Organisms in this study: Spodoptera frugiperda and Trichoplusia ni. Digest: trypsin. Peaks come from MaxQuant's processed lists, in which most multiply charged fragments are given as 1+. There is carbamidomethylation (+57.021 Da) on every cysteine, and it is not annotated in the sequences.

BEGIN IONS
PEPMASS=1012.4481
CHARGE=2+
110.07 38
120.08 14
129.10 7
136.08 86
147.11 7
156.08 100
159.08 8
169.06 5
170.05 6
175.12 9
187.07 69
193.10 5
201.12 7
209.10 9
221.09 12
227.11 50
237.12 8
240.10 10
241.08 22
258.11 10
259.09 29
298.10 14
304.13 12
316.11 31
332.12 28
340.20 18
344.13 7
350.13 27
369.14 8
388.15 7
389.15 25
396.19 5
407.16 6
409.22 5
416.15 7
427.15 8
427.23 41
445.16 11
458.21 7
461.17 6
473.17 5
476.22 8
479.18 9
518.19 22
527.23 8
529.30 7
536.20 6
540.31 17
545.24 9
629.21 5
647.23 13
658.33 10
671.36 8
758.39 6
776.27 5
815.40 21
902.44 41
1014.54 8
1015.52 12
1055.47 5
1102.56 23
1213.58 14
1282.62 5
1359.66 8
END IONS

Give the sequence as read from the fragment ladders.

With m/z 1012.4481 and charge 2+, the precursor has a neutral mass of 2022.882 Da.

y series, C-terminal residue first, counted from water plus a proton (19.018):
y1 156.08: +137.06 = H
y2 227.11: +71.03 = A
y3 340.20: +113.09 = L/I
y4 427.23: +87.03 = S
y5 540.31: +113.08 = L/I
y6 671.36: +131.05 = M
y7 758.39: +87.03 = S
y8 815.40: +57.01 = G
y9 902.44: +87.04 = S
y10 1015.52: +113.08 = L/I
y11 1102.56: +87.04 = S
y13 1359.66: +257.10 = a gap that could be A + W, or C(+57.02) + P, or E + Q
The gap from the last y ion to the whole peptide (MH+) is 664.23, which corresponds to a gap (residues unknown)

The b-ion series, read from the N-terminus, with a start of 1.007 (one proton):
b? 187.07: +186.06 = a gap that could be W, or A + D, or E + G
b? 350.13: +163.06 = Y
b? 407.16: +57.03 = G
b? 536.20: +129.04 = E

Between the cleavages of b 536.20 and y 1359.66, by the precursor mass: 129.04 = E

From these steps alone: [gap 186.06]YGEE[gap 257.10]SLSGSMLSLAH. Mass does not tell L from I, so L stands for either.

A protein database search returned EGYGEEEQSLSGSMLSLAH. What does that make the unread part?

Gap 186.06 -> EG (186.064)
Gap 257.10 -> EQ (257.101)
The whole peptide comes to 2022.884 Da, against 2022.882 measured.

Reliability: 0.99
Labelled peaks:
mz,ion
156.08,y1
227.11,y2
340.20,y3
427.23,y4
540.31,y5
671.36,y6
758.39,y7
815.40,y8
902.44,y9
1015.52,y10
1102.56,y11
1359.66,y13
187.07,b2
350.13,b3
407.16,b4
536.20,b5
209.10,y2-H2O
409.22,y4-H2O
1213.58,y12-NH3
169.06,b2-H2O
332.12,b3-H2O
389.15,b4-H2O
518.19,b5-H2O
647.23,b6-H2O
776.27,b7-H2O
159.08,a2
193.10,internal GY-CO
201.12,internal SL
221.09,internal GY
240.10,internal EQ-H2O
241.08,internal EE-H2O
258.11,internal EQ
259.09,internal EE
298.10,internal GEE-H2O
316.11,internal GEE
445.16,internal GEEE
479.18,internal YGEE
110.07,imm(H)
136.08,imm(Y)